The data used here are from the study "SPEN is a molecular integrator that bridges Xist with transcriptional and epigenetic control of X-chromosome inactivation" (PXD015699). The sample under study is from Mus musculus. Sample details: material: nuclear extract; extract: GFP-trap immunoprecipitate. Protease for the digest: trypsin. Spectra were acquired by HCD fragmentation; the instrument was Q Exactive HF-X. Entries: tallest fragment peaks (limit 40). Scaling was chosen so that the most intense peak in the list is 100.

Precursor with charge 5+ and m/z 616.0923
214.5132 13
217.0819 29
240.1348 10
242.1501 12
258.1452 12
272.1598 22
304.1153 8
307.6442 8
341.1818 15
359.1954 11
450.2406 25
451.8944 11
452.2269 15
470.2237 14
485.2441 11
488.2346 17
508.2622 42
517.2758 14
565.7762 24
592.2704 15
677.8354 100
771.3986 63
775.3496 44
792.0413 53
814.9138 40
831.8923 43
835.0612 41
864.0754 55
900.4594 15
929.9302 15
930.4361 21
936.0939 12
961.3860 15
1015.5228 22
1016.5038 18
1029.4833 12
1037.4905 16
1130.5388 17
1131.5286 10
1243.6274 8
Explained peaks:
- 1015.5228: y9
- 508.2622: y9++
- 1130.5388: y10 +D
- 565.7762: y10++
- 1243.6274: y11 +L
- 771.3986: y14++ +GLQ
- 814.9138: y15++ +S
- 1037.4905: y19++
- 792.0413: y22+++ +GDK
- 272.1598: b3 +TGL
- 359.1954: b4 +S
- 488.2346: b5 +E
- 677.8354: y12-NH3++
- 341.1818: b4-H2O
- 470.2237: b5-H2O
- 217.0819: internal SE
- 240.1348: internal GLS-H2O
- 242.1501: internal LQ
- 258.1452: internal GLS
- 304.1153: internal SES
Candidate sequences:
  TGLSESGAGDKSQDDSGLQLDHGQESTTKK 0.90
PTMs: none
Molecular formula: C123H202N38O54
Calculated monoisotopic mass: 3075.4229 Da
Cleavages seen: 10 of 29
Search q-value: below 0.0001
Organism: Mus musculus
Measured neutral mass: 3075.425 Da